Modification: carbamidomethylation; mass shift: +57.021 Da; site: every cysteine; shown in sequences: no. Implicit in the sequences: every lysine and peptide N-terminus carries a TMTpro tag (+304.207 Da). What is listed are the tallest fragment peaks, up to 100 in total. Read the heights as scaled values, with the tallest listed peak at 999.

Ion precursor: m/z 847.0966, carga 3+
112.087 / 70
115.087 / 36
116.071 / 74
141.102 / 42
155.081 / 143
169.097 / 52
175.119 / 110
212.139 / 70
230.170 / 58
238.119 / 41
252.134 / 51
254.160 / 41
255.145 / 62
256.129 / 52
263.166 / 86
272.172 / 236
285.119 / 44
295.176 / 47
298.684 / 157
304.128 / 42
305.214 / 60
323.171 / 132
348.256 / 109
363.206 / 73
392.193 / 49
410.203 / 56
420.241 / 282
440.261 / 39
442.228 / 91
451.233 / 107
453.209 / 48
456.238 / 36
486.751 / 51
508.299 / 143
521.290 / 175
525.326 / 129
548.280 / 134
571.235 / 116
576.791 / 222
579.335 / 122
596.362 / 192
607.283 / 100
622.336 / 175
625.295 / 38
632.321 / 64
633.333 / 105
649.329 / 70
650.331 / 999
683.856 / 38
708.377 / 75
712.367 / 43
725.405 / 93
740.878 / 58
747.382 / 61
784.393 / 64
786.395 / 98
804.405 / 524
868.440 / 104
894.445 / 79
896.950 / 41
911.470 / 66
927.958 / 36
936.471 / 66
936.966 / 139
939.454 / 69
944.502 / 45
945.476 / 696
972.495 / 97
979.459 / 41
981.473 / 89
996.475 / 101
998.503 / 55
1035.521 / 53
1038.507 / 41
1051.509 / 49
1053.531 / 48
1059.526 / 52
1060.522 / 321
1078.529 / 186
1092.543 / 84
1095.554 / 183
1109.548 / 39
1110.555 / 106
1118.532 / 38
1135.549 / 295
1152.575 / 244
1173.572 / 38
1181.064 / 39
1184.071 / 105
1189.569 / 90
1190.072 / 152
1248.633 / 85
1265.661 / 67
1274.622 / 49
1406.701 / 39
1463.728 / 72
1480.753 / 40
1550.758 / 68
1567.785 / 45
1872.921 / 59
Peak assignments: y1 at 175.119 | y2 at 272.172 | y4 at 525.326 | y4^2 at 263.166 | y5 at 596.362 | y5^2 at 298.684 | y6 at 725.405 | y6^2 at 363.206 | y8 at 911.470 | y8^2 at 456.238 | y9 at 998.503 | y10 at 1095.554 | y10^2 at 548.280 | y11 at 1152.575 | y11^2 at 576.791 | y12 at 1265.661 | y12^2 at 633.333 | y13^2 at 683.856 | y14^2 at 712.367 | y15 at 1480.753 | y15^2 at 740.878 | y16 at 1567.785 | y16^2 at 784.393 | y18^2 at 868.440 | y19^2 at 896.950 | y20^2 at 945.476 | y22^2 at 1060.522 | b1 at 420.241 | b2 at 521.290 | b3 at 650.331 | b4 at 747.382 | b5 at 804.405 | b7 at 972.495 | b8 at 1059.526 | b10 at 1173.572 | b11 at 1274.622 | y2-H2O at 254.160 | y2-NH3 at 255.145 | y4-NH3 at 508.299 | y5-NH3 at 579.335 | y6-NH3 at 708.377 | y8-NH3 at 894.445 | y9-NH3 at 981.473 | y10-NH3 at 1078.529 | y11-NH3 at 1135.549 | y12-NH3 at 1248.633 | y14-NH3 at 1406.701 | y15-NH3 at 1463.728 | y16-NH3 at 1550.758 | y20-NH3 at 1872.921 | y20-H2O^2 at 936.471 | y20-NH3^2 at 936.966 | y22-H2O^2 at 1051.509 | b3-H2O at 632.321 | b5-H2O at 786.395 | a3 at 622.336 | a7 at 944.502 | int. PA-CO at 141.102 | int. PG at 155.081 | int. PA at 169.097 | int. PAS-H2O at 238.119 | int. PGP at 252.134 | int. PAS at 256.129 | int. PGPA at 323.171 | int. PGPAS at 410.203 | int. PSGEEA at 571.235 | Imm-R-NH3 at 112.087 | whole tag at 305.214
Putative peptide: DTEPGPASGGTLGPSGEEAPRPR
Estimated confidence: 99%
Precursor mass error: +1.8 ppm | Matched intensity: 81% | Cleavages seen: 19 of 22 | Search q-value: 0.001 | Protein's organism: Homo sapiens | Neutral mass: 2538.268 Da | Order taken from the database: P6-A7, G16-E17, P20-R21

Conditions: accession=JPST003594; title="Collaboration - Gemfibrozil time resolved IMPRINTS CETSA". Derived from Homo sapiens. Recorded for this sample: strain: PC3; fraction: 17. Digested with trypsin. The spectra come from Q Exactive, and fragmentation was by HCD.